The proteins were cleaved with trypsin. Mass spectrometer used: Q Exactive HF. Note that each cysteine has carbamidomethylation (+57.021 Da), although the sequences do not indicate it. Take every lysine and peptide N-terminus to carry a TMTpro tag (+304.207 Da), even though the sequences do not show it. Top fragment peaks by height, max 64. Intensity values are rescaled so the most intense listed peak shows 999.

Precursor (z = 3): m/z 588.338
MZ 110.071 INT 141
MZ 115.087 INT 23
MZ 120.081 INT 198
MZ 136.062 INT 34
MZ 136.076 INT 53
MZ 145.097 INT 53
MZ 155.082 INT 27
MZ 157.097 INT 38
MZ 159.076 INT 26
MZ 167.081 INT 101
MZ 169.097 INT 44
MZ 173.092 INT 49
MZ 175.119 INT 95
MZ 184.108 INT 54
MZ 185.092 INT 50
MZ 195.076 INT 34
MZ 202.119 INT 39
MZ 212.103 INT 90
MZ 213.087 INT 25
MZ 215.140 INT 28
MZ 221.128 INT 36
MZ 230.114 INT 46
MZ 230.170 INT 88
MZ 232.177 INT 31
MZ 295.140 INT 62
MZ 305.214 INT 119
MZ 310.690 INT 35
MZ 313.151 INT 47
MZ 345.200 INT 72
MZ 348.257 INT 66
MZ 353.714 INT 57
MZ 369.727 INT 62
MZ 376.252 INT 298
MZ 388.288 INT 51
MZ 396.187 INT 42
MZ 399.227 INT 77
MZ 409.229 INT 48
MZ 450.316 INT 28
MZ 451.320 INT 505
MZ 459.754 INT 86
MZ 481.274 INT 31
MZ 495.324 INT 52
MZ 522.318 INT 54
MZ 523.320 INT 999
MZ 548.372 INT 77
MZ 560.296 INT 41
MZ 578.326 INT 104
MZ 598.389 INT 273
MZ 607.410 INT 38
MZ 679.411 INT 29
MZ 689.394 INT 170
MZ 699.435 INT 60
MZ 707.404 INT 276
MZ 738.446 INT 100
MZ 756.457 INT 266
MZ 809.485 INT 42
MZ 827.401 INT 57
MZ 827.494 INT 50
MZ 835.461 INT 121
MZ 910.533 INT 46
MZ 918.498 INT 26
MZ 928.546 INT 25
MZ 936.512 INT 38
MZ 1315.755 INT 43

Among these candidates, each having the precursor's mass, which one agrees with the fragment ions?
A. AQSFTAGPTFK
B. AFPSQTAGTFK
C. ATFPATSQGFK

AFPSQTAGTFK, listed as B. The counts of b and y ions that match are 4 for A, 11 for B and 3 for C.

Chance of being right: 99%
Annotated peaks: {"y1": 451.320, "y2": 598.389, "y3": 699.435, "y4": 756.457, "y5": 827.494, "y6": 928.546, "b1": 376.252, "b2": 523.320, "b4": 707.404, "b5": 835.461, "b6": 936.512, "y4-H2O": 738.446, "y4-H2O^2+": 369.727, "y5-H2O": 809.485, "y6-H2O": 910.533, "b4-H2O": 689.394, "b6-H2O": 918.498, "a1": 348.257, "a2": 495.324, "a4": 679.411, "TA-CO internal": 145.097, "TA-H2O internal": 155.082, "PS-CO internal": 157.097, "GT internal": 159.076, "PS-H2O internal": 167.081, "TA internal": 173.092, "PS internal": 185.092, "QT-CO internal": 202.119, "QT-H2O internal": 212.103, "QT internal": 230.114, "PSQ-H2O internal": 295.140, "PSQ internal": 313.151, "immonium F": 120.081, "cleaved tag": 305.214}